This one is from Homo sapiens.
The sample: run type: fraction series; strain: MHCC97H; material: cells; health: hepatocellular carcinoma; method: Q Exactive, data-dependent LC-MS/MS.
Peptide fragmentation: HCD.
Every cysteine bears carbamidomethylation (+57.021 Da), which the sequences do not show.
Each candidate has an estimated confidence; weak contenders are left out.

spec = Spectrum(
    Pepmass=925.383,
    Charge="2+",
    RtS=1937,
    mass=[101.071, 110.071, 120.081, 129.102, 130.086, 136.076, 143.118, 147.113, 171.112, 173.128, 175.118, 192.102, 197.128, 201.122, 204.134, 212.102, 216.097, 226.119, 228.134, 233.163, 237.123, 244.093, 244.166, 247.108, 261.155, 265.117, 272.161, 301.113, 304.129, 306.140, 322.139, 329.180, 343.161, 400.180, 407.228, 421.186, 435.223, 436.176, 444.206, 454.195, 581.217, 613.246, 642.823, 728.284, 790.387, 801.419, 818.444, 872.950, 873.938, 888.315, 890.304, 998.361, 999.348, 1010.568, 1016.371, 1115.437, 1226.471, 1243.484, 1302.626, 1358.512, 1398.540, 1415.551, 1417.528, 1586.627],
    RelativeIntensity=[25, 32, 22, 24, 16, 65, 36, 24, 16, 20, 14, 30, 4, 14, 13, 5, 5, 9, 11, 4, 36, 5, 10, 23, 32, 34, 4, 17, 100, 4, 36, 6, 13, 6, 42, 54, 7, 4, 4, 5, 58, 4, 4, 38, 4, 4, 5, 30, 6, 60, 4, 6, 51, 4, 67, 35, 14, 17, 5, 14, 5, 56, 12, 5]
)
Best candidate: YTGIGDQVQCFCCGGK, firm, 99%
Modified residues: only the fixed ones
Chemical formula: C76H116N22O26S3
Monoisotopic mass: 1848.7593 Da
Share of listed intensity explained: 79%
Bond coverage: 12 of 15
Protein match: E3 ubiquitin-protein ligase XIAP (XIAP, P98170)
Location: 191-206
Taxon: Homo sapiens
Observed mass: 1848.751 Da
Peak assignments: 304.13 b3-H2O+, 1016.37 y8+, 136.08 immonium Y, 888.32 y7+, 581.22 y5+, 1415.55 y12+, 421.19 y4+, 999.35 y8-NH3+, 407.23 a4+, 728.28 y6+, 322.14 b3+, 143.12 internal GI-CO, 237.12 a2+, 1115.44 y9+, 265.12 b2+, 261.16 y3+, 101.07 immonium Q, 129.10 y1-H2O+, 147.11 y1+, 247.11 b2-H2O+, 120.08 immonium F, 301.11 internal GDQ, 130.09 y1-NH3+, 171.11 internal GI, 1226.47 y10-NH3+, 204.13 y2+, 343.16 internal DQV, 228.13 internal QV, 435.22 b4+, 329.18 internal TGIG, 400.18 internal GDQV, 216.10 internal DQ-CO, 244.09 internal DQ, 272.16 internal TGI